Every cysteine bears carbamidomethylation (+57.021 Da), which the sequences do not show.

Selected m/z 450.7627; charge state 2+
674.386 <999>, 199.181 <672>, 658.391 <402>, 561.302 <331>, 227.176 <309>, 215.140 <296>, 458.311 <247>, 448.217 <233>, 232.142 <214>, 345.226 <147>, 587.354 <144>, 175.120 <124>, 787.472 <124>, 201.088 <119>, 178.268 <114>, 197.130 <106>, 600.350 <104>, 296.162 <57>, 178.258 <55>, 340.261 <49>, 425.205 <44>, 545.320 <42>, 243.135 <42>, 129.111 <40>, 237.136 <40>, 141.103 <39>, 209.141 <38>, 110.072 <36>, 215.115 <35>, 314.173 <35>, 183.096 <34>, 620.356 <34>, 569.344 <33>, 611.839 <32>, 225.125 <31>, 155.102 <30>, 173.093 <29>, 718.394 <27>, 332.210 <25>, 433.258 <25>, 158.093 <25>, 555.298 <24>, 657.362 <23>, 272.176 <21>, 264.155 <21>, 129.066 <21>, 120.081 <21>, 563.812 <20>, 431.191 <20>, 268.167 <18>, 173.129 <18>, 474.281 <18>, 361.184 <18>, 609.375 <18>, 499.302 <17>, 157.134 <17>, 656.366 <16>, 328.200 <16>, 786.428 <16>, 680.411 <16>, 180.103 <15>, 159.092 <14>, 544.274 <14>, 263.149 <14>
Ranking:
1. EIAELIGR (very strong, 99%)
Mods: none | Molecular formula: C39H69N11O13 | Mass error: +3.6 ppm | Intensity explained: 32% | Taxon: Rhizobium etli | Neutral mass: 899.511 Da | Stretches of unproven order: E1-I2
Fragment matches: 158.093 is y1-NH3, 175.120 is y1, 215.115 is y2-NH3, 215.140 is a2, 225.125 is b2-H2O, 232.142 is y2, 243.135 is b2, 296.162 is b3-H2O, 314.173 is b3, 328.200 is y3-NH3, 345.226 is y3, 425.205 is b4-H2O, 458.311 is y4, 569.344 is y5-H2O, 587.354 is y5, 658.391 is y6

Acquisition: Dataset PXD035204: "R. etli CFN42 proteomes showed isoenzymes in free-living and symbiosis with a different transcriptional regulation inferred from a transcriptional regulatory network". The sample was taken from Rhizobium etli CFN 42. Experimental condition: strain: CFN42; material: bacteroids from root nodules; setting: symbiosis with Phaseolus vulgaris; time: 18 days post-inoculation. Cleaved with trypsin. The measurements used LTQ as the mass spectrometer and HCD for fragmentation.